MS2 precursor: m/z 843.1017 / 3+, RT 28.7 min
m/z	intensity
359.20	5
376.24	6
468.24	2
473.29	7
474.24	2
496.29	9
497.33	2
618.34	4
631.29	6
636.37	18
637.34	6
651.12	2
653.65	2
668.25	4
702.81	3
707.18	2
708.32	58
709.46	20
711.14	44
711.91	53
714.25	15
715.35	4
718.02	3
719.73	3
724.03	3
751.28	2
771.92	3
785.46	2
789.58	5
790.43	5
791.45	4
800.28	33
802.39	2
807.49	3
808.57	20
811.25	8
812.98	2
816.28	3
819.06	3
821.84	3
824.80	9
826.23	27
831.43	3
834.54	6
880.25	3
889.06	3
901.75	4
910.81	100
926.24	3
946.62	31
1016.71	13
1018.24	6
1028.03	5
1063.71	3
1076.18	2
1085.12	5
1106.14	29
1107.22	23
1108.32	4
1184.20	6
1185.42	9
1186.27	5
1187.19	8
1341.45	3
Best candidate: [TMT6plex]-EHPDPGSK[TMT6plex]DPEEDYPK[TMT6plex] (confident)
Mods: a TMT 6/10/11-plex tag on the N-terminus, a TMT 6/10/11-plex tag on K8 and a TMT 6/10/11-plex tag on K16; Error: -0.6 ppm; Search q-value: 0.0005; Measured neutral mass: 2526.283 Da; Residues the ladder does not order: P3-D4, P5-D9, P10-E12
Peak annotations: 376.24 (y1), 468.24 (a2), 473.29 (y2), 474.24 (y2 iso1), 496.29 (b2), 497.33 (b2 iso1), 618.34 (y3-H2O), 636.37 (y3), 637.34 (y3 iso1), 708.32 (b4), 709.46 (b4 iso1), 711.14 (b9²⁺), 889.06 (b12²⁺), 910.81 (y12²⁺), 946.62 (b13²⁺), 1016.71 (y14²⁺), 1028.03 (b14²⁺), 1085.12 (y15²⁺)

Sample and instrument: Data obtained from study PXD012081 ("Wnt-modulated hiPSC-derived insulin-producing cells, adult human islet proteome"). Origin (species): Homo sapiens. Sample details: run type: fraction series; material: hiPSC-derived pancreatic endocrine cells and adult pancreatic islets (mixed in TMT pool); extract: basic pH reversed-phase peptide fraction. Proteolysis was carried out with trypsin. Instrument = Orbitrap Fusion; fragmentation = CID. Low-resolution MS/MS; allow 0.5 m/z on fragment masses.